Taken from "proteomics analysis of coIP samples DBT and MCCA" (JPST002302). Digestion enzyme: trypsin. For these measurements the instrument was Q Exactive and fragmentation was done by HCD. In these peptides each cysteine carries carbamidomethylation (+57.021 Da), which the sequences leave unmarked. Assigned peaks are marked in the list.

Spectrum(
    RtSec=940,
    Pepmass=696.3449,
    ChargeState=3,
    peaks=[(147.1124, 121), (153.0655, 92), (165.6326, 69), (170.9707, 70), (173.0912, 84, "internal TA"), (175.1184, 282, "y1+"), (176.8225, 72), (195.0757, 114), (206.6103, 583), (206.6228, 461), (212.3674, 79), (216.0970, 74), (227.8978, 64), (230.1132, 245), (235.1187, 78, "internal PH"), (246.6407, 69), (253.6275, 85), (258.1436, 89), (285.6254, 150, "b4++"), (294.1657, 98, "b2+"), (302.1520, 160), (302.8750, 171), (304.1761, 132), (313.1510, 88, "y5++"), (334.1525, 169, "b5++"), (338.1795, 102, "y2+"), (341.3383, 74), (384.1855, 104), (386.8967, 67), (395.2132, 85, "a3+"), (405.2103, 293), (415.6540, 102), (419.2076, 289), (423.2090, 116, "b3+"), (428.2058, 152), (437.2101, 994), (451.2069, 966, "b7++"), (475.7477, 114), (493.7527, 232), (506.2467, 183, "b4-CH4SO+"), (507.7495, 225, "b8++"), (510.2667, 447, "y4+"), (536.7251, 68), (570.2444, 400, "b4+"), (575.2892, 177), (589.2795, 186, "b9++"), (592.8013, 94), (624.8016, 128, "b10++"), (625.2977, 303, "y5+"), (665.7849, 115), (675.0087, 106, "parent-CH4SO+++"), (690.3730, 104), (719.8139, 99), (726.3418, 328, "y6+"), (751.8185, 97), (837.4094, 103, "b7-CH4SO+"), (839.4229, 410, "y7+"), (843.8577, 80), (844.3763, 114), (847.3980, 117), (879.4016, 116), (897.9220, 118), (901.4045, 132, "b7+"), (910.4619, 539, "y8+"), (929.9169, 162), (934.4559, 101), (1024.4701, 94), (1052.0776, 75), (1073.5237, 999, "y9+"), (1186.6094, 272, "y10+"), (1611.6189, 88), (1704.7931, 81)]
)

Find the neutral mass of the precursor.
2086.013 Da [(m/z − 1.00728) × 3].

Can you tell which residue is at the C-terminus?
Arginine, symbol R.

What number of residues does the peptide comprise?
The peptide has 17 residues.

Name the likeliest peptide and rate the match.
RHEM(ox)PPHIYAITDTAYR
Match probability: 99%

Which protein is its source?
Myosin-9 (Myh9, Q8VDD5), residues 143 to 159.

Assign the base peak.
The annotation at m/z 1073.5237 is y9+, which stands for the last 9 residues (YAITDTAYR), charge 1+.

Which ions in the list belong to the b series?
b2, b3, b4, b5, b7, b8, b9 and b10.